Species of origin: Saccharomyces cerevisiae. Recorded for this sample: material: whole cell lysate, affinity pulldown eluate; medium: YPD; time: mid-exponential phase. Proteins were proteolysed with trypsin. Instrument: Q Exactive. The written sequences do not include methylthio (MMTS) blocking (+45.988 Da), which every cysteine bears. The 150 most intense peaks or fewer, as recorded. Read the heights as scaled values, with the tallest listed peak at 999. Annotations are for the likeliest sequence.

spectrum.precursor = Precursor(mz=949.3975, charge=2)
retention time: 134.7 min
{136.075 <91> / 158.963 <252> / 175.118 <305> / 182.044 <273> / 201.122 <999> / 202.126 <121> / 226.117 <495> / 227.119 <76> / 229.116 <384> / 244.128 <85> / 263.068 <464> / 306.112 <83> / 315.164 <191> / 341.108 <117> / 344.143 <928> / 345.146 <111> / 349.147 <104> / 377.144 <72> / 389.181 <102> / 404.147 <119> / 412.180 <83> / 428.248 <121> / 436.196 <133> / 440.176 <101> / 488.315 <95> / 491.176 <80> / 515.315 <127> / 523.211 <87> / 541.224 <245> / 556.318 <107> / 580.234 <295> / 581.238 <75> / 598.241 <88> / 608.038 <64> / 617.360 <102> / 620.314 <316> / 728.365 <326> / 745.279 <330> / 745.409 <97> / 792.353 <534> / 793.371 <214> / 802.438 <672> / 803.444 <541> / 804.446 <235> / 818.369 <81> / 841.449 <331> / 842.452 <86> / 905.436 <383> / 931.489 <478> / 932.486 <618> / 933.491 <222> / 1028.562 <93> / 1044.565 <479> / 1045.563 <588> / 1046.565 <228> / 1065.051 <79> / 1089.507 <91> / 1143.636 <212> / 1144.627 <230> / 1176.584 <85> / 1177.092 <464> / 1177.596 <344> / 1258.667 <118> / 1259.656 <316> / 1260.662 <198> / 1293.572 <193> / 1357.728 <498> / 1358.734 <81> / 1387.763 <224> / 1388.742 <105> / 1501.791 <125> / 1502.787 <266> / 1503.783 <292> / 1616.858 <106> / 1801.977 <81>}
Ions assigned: y1 = 175.118 | b3 = 341.108 | a4 = 412.180 | y3 = 436.196 | b4 = 440.176 | b5-H2O = 523.211 | b5 = 541.224 | y5-CH4SO = 556.318 | b6-H2O = 580.234 | b6-H2O+i = 581.238 | b6 = 598.241 | y5 = 620.314 | y7-CH4SO = 728.365 | b7 = 745.279 | y8-CH4SO = 841.449 | y8-CH4SO+i = 842.452 | y10-CH4SO = 1089.507 | y12-CH4SO = 1293.572
Candidate peptides:
1) (-17.03)-QNDVTGM(+15.99)CVIGDALNM(+15.99)R [99%]
Modifications: cyclisation to pyroglutamate on the N-terminus, oxidation on M7 and oxidation on M16; Precursor error: -1.8 ppm; Bonds covered: 8 of 16; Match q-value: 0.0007; Protein: Squalene epoxidase ERG1 (ERG1, P32476); Protein positions: 324-340; Precursor neutral mass: 1896.780 Da